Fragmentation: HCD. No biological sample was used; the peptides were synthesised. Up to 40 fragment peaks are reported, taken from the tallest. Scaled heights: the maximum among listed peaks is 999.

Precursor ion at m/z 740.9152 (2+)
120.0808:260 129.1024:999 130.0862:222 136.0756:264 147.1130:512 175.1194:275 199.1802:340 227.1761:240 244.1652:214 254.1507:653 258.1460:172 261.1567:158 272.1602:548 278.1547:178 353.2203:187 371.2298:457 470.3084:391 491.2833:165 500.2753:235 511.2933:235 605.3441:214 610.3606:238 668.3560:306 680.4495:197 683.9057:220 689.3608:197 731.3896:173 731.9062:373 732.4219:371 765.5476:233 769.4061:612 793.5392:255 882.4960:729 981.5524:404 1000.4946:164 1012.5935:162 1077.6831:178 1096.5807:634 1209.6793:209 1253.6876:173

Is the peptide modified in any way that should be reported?
No modification to report.

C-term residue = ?
Lysine, symbol K.

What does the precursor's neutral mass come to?
(m/z − 1.00728) × 2 = 1479.816 Da.

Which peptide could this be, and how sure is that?
ASLLDVITGRGHGGK
Probability: 0.99
Alternative assignments: -

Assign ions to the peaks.
147.1130 y(1); 261.1567 y(3); 668.3560 y(7); 769.4061 y(8); 882.4960 y(9); 981.5524 y(10); 491.2833 y(10)++; 1096.5807 y(11); 1209.6793 y(12); 605.3441 y(12)++; 272.1602 b(3); 500.2753 b(5); 129.1024 y(1)-H2O; 130.0862 y(1)-NH3; 254.1507 b(3)-H2O; 244.1652 a(3); 731.9062 parent-H2O++; 199.1802 int. LL-CO; 227.1761 int. LL; 371.2298 int. VITG

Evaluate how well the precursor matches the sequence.
The theoretical m/z is 740.9152, which gives an error of 0.0 ppm.

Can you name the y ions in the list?
y1, y3, y7, y8, y9, y10, y11 and y12.

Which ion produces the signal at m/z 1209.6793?
Ion: y(12). m/z: 1209.6793. Corresponds to the last 12 residues (LDVITGRGHGGK), charge 1+.

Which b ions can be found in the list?
b3 and b5.